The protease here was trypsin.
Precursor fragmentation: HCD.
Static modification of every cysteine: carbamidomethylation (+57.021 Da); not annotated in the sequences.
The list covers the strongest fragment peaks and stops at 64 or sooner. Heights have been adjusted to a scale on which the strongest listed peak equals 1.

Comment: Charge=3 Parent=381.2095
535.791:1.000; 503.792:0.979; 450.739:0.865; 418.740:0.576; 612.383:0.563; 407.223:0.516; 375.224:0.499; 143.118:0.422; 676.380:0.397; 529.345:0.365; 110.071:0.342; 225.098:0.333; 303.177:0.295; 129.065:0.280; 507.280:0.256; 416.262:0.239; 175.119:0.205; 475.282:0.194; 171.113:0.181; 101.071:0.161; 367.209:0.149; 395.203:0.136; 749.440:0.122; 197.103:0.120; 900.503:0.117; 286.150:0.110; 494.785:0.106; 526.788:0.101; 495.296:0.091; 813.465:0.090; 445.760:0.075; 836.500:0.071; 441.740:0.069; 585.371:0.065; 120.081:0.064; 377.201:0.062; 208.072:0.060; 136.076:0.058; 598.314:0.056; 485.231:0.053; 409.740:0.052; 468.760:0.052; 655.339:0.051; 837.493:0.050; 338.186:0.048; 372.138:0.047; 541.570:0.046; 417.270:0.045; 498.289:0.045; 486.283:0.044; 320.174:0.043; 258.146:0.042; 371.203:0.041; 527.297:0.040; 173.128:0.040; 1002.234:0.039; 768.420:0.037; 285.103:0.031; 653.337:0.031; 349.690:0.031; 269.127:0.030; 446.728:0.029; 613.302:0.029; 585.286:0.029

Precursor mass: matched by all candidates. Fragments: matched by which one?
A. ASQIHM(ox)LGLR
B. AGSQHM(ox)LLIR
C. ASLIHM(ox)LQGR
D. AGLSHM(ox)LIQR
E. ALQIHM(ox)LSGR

AGLSHM(ox)LIQR, labeled D. Looking at matched b and y ions, we get 3 for A, 4 for B, 2 for C, 10 for D and 2 for E.

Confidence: 0.99
Peak identities:
a2 101.071
immonium H 110.071
b2 129.065
internal GL-CO 143.118
internal GL 171.113
y1 175.119
internal SH-CO 197.103
internal SH 225.098
internal GLS 258.146
internal HM(ox) 285.103
y2-NH3 286.150
y2 303.177
y6-CH4SO++ 375.224
internal GLSH 395.203
y6++ 407.223
y3 416.262
y7-CH4SO++ 418.740
y7++ 450.739
y8-CH4SO++ 475.282
y9-CH4SO++ 503.792
y8++ 507.280
y9-H2O++ 526.788
y4 529.345
y9++ 535.791
y5-CH4SO 612.383
y5 676.380
y6-CH4SO 749.440